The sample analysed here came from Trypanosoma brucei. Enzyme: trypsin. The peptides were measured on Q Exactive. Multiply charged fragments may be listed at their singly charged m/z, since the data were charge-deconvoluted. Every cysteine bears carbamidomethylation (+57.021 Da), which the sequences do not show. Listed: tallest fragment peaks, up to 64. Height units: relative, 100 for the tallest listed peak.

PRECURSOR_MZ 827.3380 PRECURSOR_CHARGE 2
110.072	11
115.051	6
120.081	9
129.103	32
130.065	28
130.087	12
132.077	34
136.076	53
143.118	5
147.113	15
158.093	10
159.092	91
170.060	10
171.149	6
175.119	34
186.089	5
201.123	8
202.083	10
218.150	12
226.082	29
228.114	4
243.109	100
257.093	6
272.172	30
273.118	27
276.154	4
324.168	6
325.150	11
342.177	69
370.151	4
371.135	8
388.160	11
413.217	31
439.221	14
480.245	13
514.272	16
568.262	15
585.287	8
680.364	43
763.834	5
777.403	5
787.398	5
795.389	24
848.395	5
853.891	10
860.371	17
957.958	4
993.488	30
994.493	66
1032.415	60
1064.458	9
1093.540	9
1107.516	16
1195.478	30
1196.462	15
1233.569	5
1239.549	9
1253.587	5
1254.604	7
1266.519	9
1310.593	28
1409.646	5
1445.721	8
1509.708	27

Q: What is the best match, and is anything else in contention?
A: WSNAYGDYEEYEK [0.99]

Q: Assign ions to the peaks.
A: 129.10 [y1-H2O] | 130.09 [y1-NH3] | 136.08 [immonium Y] | 147.11 [y1] | 159.09 [immonium W] | 273.12 [internal-SNA] | 276.15 [y2] | 370.15 [b3-H2O] | 371.14 [b3-NH3] | 388.16 [b3] | 439.22 [y3] | 568.26 [y4] | 860.37 [y6] | 1032.42 [y8] | 1195.48 [y9] | 1266.52 [y10]